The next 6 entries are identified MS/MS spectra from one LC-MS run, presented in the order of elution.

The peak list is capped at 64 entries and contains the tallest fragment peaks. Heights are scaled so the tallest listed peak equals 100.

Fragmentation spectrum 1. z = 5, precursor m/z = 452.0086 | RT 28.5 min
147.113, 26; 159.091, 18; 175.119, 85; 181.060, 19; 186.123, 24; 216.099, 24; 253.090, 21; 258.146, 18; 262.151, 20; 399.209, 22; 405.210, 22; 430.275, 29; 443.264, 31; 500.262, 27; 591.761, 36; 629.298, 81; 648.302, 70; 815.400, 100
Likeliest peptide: GKDSQETSQLDDHSVETHSR (high, 90%)
Molecular formula: C89H142N30O39
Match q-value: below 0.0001
Protein match: Secreted phosphoprotein 1 (SPP1, F7AYC1)
Organism: Equus caballus
Observed mass: 2255.007 Da
Assignments:
147.113, 26 unknown; 159.091, 18 unknown; 175.119, 85 y1+; 181.060, 19 unknown; 186.123, 24 b2+; 216.099, 24 int. SQ; 253.090, 21 unknown; 258.146, 18 unknown; 262.151, 20 y2+; 399.209, 22 y3+; 405.210, 22 unknown; 430.275, 29 unknown; 443.264, 31 unknown; 500.262, 27 y4+; 591.761, 36 y10++; 629.298, 81 y5+; 648.302, 70 y11++; 815.400, 100 y7+

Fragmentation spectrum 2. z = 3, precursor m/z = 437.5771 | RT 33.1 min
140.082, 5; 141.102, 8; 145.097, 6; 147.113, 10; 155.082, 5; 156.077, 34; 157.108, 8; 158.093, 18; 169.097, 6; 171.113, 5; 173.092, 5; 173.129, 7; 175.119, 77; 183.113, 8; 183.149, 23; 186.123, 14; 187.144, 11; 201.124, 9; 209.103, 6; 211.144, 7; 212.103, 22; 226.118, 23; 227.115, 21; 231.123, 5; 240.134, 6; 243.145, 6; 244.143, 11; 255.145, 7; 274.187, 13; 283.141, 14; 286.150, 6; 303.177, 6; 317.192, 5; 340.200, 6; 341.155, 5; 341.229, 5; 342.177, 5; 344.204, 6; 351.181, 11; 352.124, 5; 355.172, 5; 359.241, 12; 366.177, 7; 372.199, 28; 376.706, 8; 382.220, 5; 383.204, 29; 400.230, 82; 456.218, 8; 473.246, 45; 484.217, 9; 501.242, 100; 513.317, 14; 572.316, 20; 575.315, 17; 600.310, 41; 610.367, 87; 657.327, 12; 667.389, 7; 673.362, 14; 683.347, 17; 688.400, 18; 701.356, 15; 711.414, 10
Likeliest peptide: RSQEVTPLPQR (very high, 99%)
Molecular formula: C55H95N19O18
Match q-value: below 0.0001
Protein match: Envoplakin (EVPL, F6PPS7)
Organism: Equus caballus
Observed mass: 1309.709 Da
Assignments:
140.082, 5 unknown; 141.102, 8 unknown; 145.097, 6 unknown; 147.113, 10 unknown; 155.082, 5 unknown; 156.077, 34 unknown; 157.108, 8 y1-H2O+; 158.093, 18 y1-NH3+; 169.097, 6 unknown; 171.113, 5 unknown; 173.092, 5 unknown; 173.129, 7 int. VT-CO; 175.119, 77 y1+; 183.113, 8 int. VT-H2O; 183.149, 23 int. PL-CO; 186.123, 14 unknown; 187.144, 11 unknown; 201.124, 9 int. VT; 209.103, 6 unknown; 211.144, 7 int. PL; 212.103, 22 unknown; 226.118, 23 int. PQ; 227.115, 21 b2-NH3+; 231.123, 5 unknown; 240.134, 6 unknown; 243.145, 6 unknown; 244.143, 11 b2+; 255.145, 7 unknown; 274.187, 13 unknown; 283.141, 14 unknown; 286.150, 6 y2-NH3+; 303.177, 6 y2+; 317.192, 5 unknown; 340.200, 6 unknown; 341.155, 5 unknown; 341.229, 5 unknown; 342.177, 5 b6-H2O++; 344.204, 6 a3+; 351.181, 11 b6++; 352.124, 5 unknown; 355.172, 5 b3-NH3+; 359.241, 12 unknown; 366.177, 7 unknown; 372.199, 28 b3+; 376.706, 8 unknown; 382.220, 5 y3-H2O+; 383.204, 29 y3-NH3+; 400.230, 82 y3+; 456.218, 8 unknown; 473.246, 45 a4+; 484.217, 9 b4-NH3+; 501.242, 100 b4+; 513.317, 14 y4+; 572.316, 20 a5+; 575.315, 17 unknown; 600.310, 41 b5+; 610.367, 87 y5+; 657.327, 12 unknown; 667.389, 7 unknown; 673.362, 14 a6+; 683.347, 17 b6-H2O+; 688.400, 18 unknown; 701.356, 15 b6+; 711.414, 10 y6+

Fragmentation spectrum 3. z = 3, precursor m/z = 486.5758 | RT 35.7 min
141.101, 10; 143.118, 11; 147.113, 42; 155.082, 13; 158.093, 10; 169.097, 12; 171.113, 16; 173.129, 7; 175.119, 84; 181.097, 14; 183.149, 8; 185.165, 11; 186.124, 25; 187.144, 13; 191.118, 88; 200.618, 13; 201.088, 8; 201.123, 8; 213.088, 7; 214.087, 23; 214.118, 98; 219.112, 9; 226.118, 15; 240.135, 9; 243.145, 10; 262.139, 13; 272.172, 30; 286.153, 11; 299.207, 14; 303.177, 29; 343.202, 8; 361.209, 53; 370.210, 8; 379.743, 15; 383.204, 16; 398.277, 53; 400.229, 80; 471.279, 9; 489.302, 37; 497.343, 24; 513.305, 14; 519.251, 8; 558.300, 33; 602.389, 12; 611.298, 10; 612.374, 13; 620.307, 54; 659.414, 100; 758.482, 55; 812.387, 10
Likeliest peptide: AFSSRSYTSAPGAR (high, 90%)
Molecular formula: C62H96N20O21
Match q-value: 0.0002
Protein match: Keratin, type II cytoskeletal 8 (KRT8, A0A5F5PVN6)
Organism: Equus caballus
Observed mass: 1456.706 Da
Assignments:
141.101, 10 unknown; 143.118, 11 unknown; 147.113, 42 unknown; 155.082, 13 unknown; 158.093, 10 y1-NH3+; 169.097, 12 unknown; 171.113, 16 unknown; 173.129, 7 unknown; 175.119, 84 y1+; 181.097, 14 unknown; 183.149, 8 unknown; 185.165, 11 unknown; 186.124, 25 unknown; 187.144, 13 unknown; 191.118, 88 a2+; 200.618, 13 y4++; 201.088, 8 unknown; 201.123, 8 unknown; 213.088, 7 unknown; 214.087, 23 unknown; 214.118, 98 unknown; 219.112, 9 b2+; 226.118, 15 int. APG; 240.135, 9 unknown; 243.145, 10 unknown; 262.139, 13 unknown; 272.172, 30 unknown; 286.153, 11 y3-NH3+; 299.207, 14 unknown; 303.177, 29 y3+; 343.202, 8 unknown; 361.209, 53 unknown; 370.210, 8 unknown; 379.743, 15 unknown; 383.204, 16 y4-NH3+; 398.277, 53 unknown; 400.229, 80 y4+; 471.279, 9 unknown; 489.302, 37 unknown; 497.343, 24 unknown; 513.305, 14 unknown; 519.251, 8 unknown; 558.300, 33 y6+; 602.389, 12 unknown; 611.298, 10 y12-H2O++; 612.374, 13 unknown; 620.307, 54 y12++; 659.414, 100 unknown; 758.482, 55 unknown; 812.387, 10 unknown
Apparently also in the isolation window: GGVVGIKVDK (2+, m/z 486.30): 147.113 = y1+ | 214.118 = b3+ | 262.139 = y2+ | 361.209 = y3+ | 370.210 = b5+ | 489.302 = y4+ | 602.389 = y5+

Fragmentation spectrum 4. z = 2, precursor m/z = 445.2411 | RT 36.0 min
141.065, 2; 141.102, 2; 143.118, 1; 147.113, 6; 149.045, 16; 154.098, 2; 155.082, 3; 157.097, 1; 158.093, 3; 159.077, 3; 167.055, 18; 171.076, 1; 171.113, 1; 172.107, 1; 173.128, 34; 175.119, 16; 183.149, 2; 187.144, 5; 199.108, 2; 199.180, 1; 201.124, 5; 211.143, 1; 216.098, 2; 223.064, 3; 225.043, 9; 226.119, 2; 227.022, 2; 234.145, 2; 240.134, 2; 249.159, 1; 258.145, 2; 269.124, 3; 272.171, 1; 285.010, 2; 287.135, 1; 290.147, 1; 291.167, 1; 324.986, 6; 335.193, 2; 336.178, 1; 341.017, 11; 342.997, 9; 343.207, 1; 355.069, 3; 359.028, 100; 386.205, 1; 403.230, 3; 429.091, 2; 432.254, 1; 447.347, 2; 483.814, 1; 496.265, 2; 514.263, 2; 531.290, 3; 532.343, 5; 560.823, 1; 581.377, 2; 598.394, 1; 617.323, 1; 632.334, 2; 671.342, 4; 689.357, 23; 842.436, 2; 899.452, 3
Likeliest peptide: SLGTQLDR (very high, 99%)
Molecular formula: C36H64N12O14
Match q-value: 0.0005
Protein match: aldehyde dehydrogenase [NAD(P)(+)] (ALDH3B1, A0A9L0R9X0)
Organism: Equus caballus
Observed mass: 888.468 Da
Assignments:
141.065, 2 unknown; 141.102, 2 unknown; 143.118, 1 unknown; 147.113, 6 unknown; 149.045, 16 unknown; 154.098, 2 unknown; 155.082, 3 unknown; 157.097, 1 unknown; 158.093, 3 y1-NH3+; 159.077, 3 unknown; 167.055, 18 unknown; 171.076, 1 unknown; 171.113, 1 unknown; 172.107, 1 unknown; 173.128, 34 a2+; 175.119, 16 y1+; 183.149, 2 unknown; 187.144, 5 unknown; 199.108, 2 unknown; 199.180, 1 unknown; 201.124, 5 b2+; 211.143, 1 unknown; 216.098, 2 unknown; 223.064, 3 unknown; 225.043, 9 unknown; 226.119, 2 unknown; 227.022, 2 unknown; 234.145, 2 unknown; 240.134, 2 b3-H2O+; 249.159, 1 unknown; 258.145, 2 b3+; 269.124, 3 int. GTQ-H2O; 272.171, 1 unknown; 285.010, 2 unknown; 287.135, 1 int. GTQ; 290.147, 1 y2+; 291.167, 1 unknown; 324.986, 6 unknown; 335.193, 2 unknown; 336.178, 1 y6-H2O++; 341.017, 11 unknown; 342.997, 9 unknown; 343.207, 1 unknown; 355.069, 3 unknown; 359.028, 100 unknown; 386.205, 1 y3-NH3+; 403.230, 3 y3+; 429.091, 2 unknown; 432.254, 1 unknown; 447.347, 2 unknown; 483.814, 1 unknown; 496.265, 2 unknown; 514.263, 2 y4-NH3+; 531.290, 3 y4+; 532.343, 5 unknown; 560.823, 1 unknown; 581.377, 2 unknown; 598.394, 1 unknown; 617.323, 1 unknown; 632.334, 2 y5+; 671.342, 4 y6-H2O+; 689.357, 23 y6+; 842.436, 2 unknown; 899.452, 3 unknown

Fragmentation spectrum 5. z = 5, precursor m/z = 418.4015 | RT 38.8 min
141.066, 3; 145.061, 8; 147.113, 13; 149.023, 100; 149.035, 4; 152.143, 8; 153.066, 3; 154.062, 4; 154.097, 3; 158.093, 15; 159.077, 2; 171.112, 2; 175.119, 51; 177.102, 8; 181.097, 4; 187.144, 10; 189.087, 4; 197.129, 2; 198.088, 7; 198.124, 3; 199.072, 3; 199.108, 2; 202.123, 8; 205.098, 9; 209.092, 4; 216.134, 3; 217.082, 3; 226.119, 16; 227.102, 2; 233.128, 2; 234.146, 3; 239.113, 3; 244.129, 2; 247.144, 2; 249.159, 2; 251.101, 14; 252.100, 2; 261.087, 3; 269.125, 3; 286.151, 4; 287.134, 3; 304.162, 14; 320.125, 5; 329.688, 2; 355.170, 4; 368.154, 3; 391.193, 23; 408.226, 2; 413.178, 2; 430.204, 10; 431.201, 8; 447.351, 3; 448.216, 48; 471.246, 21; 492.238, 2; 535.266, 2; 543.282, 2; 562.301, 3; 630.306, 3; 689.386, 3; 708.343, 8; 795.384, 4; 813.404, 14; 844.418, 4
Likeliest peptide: FGDYNKETHKSGYLGSER (high, 90%)
Molecular formula: C91H134N26O31
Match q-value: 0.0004
Protein match: Ezrin (EZR, F7BPT4)
Organism: Equus caballus
Observed mass: 2086.971 Da
Assignments:
141.066, 3 unknown; 145.061, 8 unknown; 147.113, 13 unknown; 149.023, 100 unknown; 149.035, 4 unknown; 152.143, 8 unknown; 153.066, 3 unknown; 154.062, 4 unknown; 154.097, 3 unknown; 158.093, 15 y1-NH3+; 159.077, 2 unknown; 171.112, 2 unknown; 175.119, 51 y1+; 177.102, 8 a2+; 181.097, 4 unknown; 187.144, 10 unknown; 189.087, 4 unknown; 197.129, 2 unknown; 198.088, 7 unknown; 198.124, 3 unknown; 199.072, 3 unknown; 199.108, 2 unknown; 202.123, 8 unknown; 205.098, 9 b2+; 209.092, 4 unknown; 216.134, 3 unknown; 217.082, 3 unknown; 226.119, 16 unknown; 227.102, 2 unknown; 233.128, 2 unknown; 234.146, 3 unknown; 239.113, 3 unknown; 244.129, 2 unknown; 247.144, 2 unknown; 249.159, 2 unknown; 251.101, 14 unknown; 252.100, 2 unknown; 261.087, 3 unknown; 269.125, 3 unknown; 286.151, 4 y2-H2O+; 287.134, 3 y2-NH3+; 304.162, 14 y2+; 320.125, 5 b3+; 329.688, 2 unknown; 355.170, 4 unknown; 368.154, 3 int. ETH; 391.193, 23 y3+; 408.226, 2 unknown; 413.178, 2 unknown; 430.204, 10 y4-H2O+; 431.201, 8 unknown; 447.351, 3 unknown; 448.216, 48 y4+; 471.246, 21 unknown; 492.238, 2 unknown; 535.266, 2 unknown; 543.282, 2 unknown; 562.301, 3 unknown; 630.306, 3 unknown; 689.386, 3 unknown; 708.343, 8 unknown; 795.384, 4 unknown; 813.404, 14 unknown; 844.418, 4 unknown

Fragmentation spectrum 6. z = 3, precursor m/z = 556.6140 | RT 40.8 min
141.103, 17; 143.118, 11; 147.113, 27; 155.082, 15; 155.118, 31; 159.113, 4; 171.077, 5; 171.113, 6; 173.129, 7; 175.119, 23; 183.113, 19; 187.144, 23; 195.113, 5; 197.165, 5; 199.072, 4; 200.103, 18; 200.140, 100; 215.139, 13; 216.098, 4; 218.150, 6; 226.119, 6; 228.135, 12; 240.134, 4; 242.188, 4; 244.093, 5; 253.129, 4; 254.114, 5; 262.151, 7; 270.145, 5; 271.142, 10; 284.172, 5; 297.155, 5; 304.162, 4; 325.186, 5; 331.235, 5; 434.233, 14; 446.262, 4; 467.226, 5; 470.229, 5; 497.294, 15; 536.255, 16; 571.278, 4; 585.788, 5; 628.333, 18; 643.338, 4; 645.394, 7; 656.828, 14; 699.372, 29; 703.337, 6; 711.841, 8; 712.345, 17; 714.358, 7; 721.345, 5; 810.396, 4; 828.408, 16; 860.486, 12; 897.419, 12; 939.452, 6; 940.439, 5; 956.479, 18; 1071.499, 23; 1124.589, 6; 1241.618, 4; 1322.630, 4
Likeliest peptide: NIQAAVDQEAMGRHK (very high, 99%)
Molecular formula: C68H114N24O23S
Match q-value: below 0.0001
Protein match: Amine oxidase (LOC100147151, F7CWC8)
Organism: Equus caballus
Observed mass: 1666.820 Da
Assignments:
141.103, 17 unknown; 143.118, 11 int. AV-CO; 147.113, 27 y1+; 155.082, 15 unknown; 155.118, 31 unknown; 159.113, 4 unknown; 171.077, 5 unknown; 171.113, 6 int. AV; 173.129, 7 unknown; 175.119, 23 unknown; 183.113, 19 unknown; 187.144, 23 unknown; 195.113, 5 unknown; 197.165, 5 unknown; 199.072, 4 unknown; 200.103, 18 int. QA; 200.140, 100 a2+; 215.139, 13 unknown; 216.098, 4 int. DQ-CO; 218.150, 6 unknown; 226.119, 6 unknown; 228.135, 12 b2+; 240.134, 4 unknown; 242.188, 4 unknown; 244.093, 5 int. DQ; 253.129, 4 unknown; 254.114, 5 unknown; 262.151, 7 unknown; 270.145, 5 unknown; 271.142, 10 int. QAA; 284.172, 5 y2+; 297.155, 5 unknown; 304.162, 4 unknown; 325.186, 5 unknown; 331.235, 5 unknown; 434.233, 14 unknown; 446.262, 4 unknown; 467.226, 5 unknown; 470.229, 5 y8-NH3++; 497.294, 15 y4+; 536.255, 16 y9++; 571.278, 4 unknown; 585.788, 5 y10++; 628.333, 18 y5+; 643.338, 4 unknown; 645.394, 7 unknown; 656.828, 14 y12++; 699.372, 29 y6+; 703.337, 6 unknown; 711.841, 8 unknown; 712.345, 17 y13-NH3++; 714.358, 7 unknown; 721.345, 5 unknown; 810.396, 4 unknown; 828.408, 16 y7+; 860.486, 12 unknown; 897.419, 12 unknown; 939.452, 6 y8-NH3+; 940.439, 5 unknown; 956.479, 18 y8+; 1071.499, 23 y9+; 1124.589, 6 unknown; 1241.618, 4 y11+; 1322.630, 4 unknown

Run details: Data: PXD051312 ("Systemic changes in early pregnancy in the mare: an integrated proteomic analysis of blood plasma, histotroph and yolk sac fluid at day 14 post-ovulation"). Origin (species): Equus caballus. Plasma lysed in Na2CO3 with inhibitors, sonicated, urea/thiourea denatured, reduced (DTT), alkylated (iodoacetamide), Lys-C/trypsin digested, lipids precipitated with formic acid, desalted; processed in batches of 12; LC-MS/MS on Orbitrap (Exactive Plus / Exploris 480). The digestion used trypsin. Precursors were fragmented using HCD.